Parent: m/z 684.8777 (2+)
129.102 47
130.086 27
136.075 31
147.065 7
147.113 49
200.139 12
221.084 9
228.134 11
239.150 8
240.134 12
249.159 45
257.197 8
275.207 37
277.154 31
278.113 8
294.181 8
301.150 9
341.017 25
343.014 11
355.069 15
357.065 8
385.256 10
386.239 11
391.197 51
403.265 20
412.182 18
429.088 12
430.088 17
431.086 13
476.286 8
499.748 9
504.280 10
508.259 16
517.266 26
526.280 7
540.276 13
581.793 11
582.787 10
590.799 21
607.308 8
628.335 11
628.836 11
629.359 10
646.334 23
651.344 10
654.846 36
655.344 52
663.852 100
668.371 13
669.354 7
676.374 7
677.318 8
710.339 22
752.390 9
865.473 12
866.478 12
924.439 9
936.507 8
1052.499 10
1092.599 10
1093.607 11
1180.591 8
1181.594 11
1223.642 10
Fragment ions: 147.113 y(1) | 275.207 y(2) | 403.265 y(3) | 651.344 y(5) | 752.390 y(6) | 865.473 y(7) | 1092.599 y(9) | 628.335 y(10)(2+) | 277.154 b(2) | 391.197 b(3) | 504.280 b(4) | 129.102 y(1)-H2O | 130.086 y(1)-NH3 | 257.197 y(2)-H2O | 385.256 y(3)-H2O | 386.239 y(3)-NH3 | 249.159 a(2) | 476.286 a(4) | 136.075 immonium Y | 628.836 y(10)(2+)+i | 866.478 y(7)+i | 1093.607 y(9)+i
Peptide matches:
* IYNILTPEQKK plus a sodium ion in place of a proton (+21.982 Da), site not determined | 90%
Protein match: Periplasmic chaperone Spy (spy, Q8XDZ4)
Residues: 126-136

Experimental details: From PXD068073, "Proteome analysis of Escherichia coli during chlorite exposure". The material is from Escherichia coli. The protease here was trypsin. The experiment used Orbitrap Astral as its mass spectrometer.